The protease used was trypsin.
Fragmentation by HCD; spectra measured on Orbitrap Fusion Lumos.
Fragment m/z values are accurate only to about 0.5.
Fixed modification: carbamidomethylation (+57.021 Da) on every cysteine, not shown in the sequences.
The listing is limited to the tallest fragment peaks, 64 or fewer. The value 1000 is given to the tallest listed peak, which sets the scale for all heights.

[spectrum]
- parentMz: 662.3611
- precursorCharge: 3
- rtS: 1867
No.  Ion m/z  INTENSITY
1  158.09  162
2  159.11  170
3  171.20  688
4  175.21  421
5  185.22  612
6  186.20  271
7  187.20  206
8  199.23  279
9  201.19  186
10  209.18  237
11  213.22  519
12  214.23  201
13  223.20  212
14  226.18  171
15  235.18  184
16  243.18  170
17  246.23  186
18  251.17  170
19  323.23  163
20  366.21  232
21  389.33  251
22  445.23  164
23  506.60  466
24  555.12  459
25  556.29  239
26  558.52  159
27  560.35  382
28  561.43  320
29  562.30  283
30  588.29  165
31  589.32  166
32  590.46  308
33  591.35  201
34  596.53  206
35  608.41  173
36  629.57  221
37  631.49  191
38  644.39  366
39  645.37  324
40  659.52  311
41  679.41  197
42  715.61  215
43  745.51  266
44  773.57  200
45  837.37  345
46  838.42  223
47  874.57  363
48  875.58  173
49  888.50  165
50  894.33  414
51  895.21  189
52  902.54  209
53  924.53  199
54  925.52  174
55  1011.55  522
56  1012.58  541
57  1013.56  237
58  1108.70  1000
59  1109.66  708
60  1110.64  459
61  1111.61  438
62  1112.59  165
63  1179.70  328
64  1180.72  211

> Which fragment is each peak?
1108.70 = y9 | 1109.66 = y9 iso1 | 171.20 = a2 | 1011.55 = y8 | 506.60 = y8^2+ | 555.12 = y9^2+ | 175.21 = y1 | 894.33 = y15^2+ | 874.57 = y7 | 837.37 = y14^2+ | 1179.70 = y10 | 590.46 = y10^2+ | 199.23 = b2 | 745.51 = y6 | 389.33 = y3 | 629.57 = y16^3+ | 715.61 = y12^2+ | 1180.72 = y10 iso1 | 596.53 = y15^3+ | 631.49 = y5 | 875.58 = y7 iso1 | 558.52 = y14^3+

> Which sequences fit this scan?
* VVNKDIHAPHENLETLR [0.99]